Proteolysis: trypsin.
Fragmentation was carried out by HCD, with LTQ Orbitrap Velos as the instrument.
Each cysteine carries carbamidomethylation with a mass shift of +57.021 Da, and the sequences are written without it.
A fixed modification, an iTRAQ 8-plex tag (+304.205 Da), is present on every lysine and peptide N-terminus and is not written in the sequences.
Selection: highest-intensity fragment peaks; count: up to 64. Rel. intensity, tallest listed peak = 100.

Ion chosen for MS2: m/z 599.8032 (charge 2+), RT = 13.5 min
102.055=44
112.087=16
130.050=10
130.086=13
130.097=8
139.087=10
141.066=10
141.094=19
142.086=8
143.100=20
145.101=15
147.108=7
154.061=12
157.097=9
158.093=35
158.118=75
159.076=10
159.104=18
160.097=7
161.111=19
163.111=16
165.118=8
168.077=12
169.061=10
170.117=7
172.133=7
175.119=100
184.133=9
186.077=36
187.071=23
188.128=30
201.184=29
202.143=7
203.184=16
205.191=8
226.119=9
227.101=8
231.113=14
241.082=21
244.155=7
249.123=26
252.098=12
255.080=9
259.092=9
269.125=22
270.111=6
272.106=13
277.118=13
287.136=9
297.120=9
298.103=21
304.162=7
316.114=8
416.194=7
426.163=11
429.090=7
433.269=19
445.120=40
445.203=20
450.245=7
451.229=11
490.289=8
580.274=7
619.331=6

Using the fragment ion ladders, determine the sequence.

The precursor ion (m/z 599.8032, charge 2+) has a neutral mass of 1197.592 Da.

y ions: C-terminus first, starting mass water plus a proton (19.018):
y1 175.119: +156.101 = R
y2 304.162: +129.043 = E
y3 451.229: +147.067 = F
y4 580.274: +129.045 = E
MH+ - last y ion: 618.33 = a gap consistent with Q + W, after taking off the terminal +304.21

For the b series, read from the N-terminus and start from a proton (1.007):
b1 433.269: +432.262 = Q with the terminal +304.21
b2 490.289: +57.020 = G
b3 619.331: +129.042 = E

Assigned peptide QGEEFER, theoretical mass 1197.593 Da.

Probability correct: 99%
Annotation:
102.055,immonium E
112.087,immonium R-NH3
158.093,y1-NH3
175.119,y1
287.136,y2-NH3
304.162,y2
433.269,b1
451.229,y3
490.289,b2
580.274,y4
619.331,b3